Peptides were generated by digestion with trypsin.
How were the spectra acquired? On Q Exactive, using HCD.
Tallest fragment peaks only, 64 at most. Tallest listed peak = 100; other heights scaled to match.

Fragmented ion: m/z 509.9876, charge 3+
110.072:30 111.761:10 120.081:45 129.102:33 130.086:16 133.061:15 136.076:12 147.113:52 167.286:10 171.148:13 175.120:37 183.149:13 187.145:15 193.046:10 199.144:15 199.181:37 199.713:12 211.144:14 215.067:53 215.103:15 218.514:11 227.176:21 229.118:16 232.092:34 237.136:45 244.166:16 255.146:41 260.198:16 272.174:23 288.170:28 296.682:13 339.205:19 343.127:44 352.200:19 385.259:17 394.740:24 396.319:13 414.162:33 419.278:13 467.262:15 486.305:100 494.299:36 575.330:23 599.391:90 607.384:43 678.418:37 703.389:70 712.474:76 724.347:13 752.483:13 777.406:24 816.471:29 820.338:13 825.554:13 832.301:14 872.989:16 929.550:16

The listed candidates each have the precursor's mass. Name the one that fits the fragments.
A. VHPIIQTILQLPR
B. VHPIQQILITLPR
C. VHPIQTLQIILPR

VHPIQQILITLPR (B). Matched b and y ions: 4 for A, 14 for B and 6 for C.

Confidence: 0.99
Peaks accounted for: [(486.31, "y(4)"), (599.39, "y(5)"), (712.47, "y(6)"), (703.39, "b(6)"), (237.14, "b(2)"), (255.15, "y(2)-NH3"), (175.12, "y(1)"), (199.18, "int. IL-CO"), (110.07, "imm. H"), (816.47, "b(7)"), (288.17, "b(5)++"), (272.17, "y(2)"), (575.33, "b(5)"), (227.18, "int. IL"), (352.20, "b(6)++"), (339.21, "int. PIQ"), (385.26, "y(3)"), (929.55, "b(8)"), (467.26, "int. PIQQ"), (211.14, "int. PI"), (825.55, "y(7)"), (183.15, "int. PI-CO")]